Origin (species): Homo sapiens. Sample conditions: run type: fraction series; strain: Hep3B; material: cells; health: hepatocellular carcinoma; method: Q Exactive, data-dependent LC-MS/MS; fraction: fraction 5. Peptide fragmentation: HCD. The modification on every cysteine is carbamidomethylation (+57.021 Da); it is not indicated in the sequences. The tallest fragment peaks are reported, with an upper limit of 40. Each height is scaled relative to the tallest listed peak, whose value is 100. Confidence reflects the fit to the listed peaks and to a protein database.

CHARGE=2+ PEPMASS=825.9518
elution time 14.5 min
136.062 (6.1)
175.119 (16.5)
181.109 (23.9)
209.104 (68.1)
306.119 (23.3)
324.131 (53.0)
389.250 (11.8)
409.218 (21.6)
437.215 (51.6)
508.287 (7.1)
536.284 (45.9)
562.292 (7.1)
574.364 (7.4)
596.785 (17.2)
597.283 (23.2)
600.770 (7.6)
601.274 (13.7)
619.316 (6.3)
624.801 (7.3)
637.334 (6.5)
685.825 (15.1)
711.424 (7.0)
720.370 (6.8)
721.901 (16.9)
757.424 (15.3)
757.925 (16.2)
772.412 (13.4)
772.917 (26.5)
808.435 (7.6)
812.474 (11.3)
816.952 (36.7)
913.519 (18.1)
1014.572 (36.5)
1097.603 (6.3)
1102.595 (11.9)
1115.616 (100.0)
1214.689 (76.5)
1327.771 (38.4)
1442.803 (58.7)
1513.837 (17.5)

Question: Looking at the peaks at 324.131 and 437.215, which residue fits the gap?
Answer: The residue matching the gap of 113.084 is leucine or isoleucine (L/I), residue mass 113.084.

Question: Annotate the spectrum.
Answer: 574.364 y5, 711.424 y6, 812.474 y7, 913.519 y8, 1014.572 y9, 1115.616 y10, 1214.689 y11, 1327.771 y12, 1442.803 y13, 721.901 y13++, 1513.837 y14, 757.424 y14++, 209.104 b2, 324.131 b3, 437.215 b4, 536.284 b5, 637.334 b6, 1097.603 y10-H2O, 306.119 b3-H2O, 619.316 b6-H2O, 720.370 b7-H2O, 181.109 a2, 409.218 a4, 508.287 a5, 816.952 precursor-H2O++, 757.925 y14++ M+1

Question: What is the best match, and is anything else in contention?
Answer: HADIVTTTTHKTLRG
Chance of being right: 99%

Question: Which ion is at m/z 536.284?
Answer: The peak at m/z 536.284 is b5: the first 5 residues (HADIV), charge 1+.

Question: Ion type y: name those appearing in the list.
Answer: y5, y6, y7, y8, y9, y10, y11, y12, y13 and y14.

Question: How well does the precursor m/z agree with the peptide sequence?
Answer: The m/z should be 825.9497 in theory, so the error is +2.5 ppm.